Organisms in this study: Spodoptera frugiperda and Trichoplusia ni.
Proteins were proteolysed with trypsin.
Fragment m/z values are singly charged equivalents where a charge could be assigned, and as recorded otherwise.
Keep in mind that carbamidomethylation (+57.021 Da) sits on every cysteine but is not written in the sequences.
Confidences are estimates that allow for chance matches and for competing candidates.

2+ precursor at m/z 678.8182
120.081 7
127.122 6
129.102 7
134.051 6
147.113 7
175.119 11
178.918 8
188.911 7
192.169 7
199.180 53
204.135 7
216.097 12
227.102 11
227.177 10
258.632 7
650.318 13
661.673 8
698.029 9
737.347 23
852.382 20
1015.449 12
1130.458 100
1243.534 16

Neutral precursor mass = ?
The m/z less the proton mass (1.00728), all multiplied by 2, is 1355.622 Da.

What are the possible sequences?
#1 ILDYDSPNEYK | 99%

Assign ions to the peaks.
- 147.113: y(1)
- 650.318: y(5)
- 737.347: y(6)
- 852.382: y(7)
- 1015.449: y(8)
- 1130.458: y(9)
- 1243.534: y(10)
- 227.177: b(2)
- 129.102: y(1)-18
- 199.180: a(2)